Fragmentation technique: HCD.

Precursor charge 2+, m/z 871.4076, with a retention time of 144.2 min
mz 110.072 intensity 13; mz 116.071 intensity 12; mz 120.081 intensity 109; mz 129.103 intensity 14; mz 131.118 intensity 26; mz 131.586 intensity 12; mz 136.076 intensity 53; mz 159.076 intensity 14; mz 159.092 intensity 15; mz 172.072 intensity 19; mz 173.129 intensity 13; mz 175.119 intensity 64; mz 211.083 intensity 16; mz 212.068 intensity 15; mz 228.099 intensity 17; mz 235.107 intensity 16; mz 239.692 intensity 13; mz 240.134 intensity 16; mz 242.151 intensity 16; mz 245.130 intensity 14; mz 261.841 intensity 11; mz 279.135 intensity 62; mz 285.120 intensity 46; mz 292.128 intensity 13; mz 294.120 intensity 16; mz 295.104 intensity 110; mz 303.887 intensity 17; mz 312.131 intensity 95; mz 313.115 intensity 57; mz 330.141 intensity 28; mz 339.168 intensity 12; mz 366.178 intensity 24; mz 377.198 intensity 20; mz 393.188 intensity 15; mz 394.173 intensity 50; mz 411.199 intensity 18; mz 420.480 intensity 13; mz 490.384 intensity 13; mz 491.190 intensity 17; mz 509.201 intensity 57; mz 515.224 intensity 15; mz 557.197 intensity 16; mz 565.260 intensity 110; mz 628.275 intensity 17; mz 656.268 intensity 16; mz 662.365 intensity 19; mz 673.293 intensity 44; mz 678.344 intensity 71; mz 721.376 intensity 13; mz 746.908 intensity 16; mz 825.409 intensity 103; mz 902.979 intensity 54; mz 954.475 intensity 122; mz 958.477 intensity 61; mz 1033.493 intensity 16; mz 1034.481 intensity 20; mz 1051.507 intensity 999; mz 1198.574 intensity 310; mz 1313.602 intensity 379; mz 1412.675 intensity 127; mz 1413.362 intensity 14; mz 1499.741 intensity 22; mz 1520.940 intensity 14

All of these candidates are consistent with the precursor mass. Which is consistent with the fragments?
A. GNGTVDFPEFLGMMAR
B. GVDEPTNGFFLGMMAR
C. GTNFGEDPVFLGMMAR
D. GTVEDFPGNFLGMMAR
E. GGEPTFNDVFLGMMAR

The peptide is GNGTVDFPEFLGMMAR (A). A count of matched b and y ions gives 11 for A, 5 for B, 6 for C, 6 for D and 5 for E.

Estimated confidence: 99%
Fragment ions: F immonium = 120.08, int. GT = 159.08, b2 = 172.07, y1 = 175.12, b3-H2O = 211.08, b3-NH3 = 212.07, int. FP = 245.13, b4-H2O = 312.13, b4-NH3 = 313.12, b4 = 330.14, y3 = 377.20, b5-H2O = 411.20, y5 = 565.26, b7-H2O = 673.29, y6 = 678.34, y7 = 825.41, y9-H2O = 1033.49, y9-NH3 = 1034.48, y9 = 1051.51, y10 = 1198.57, y11 = 1313.60, y12 = 1412.68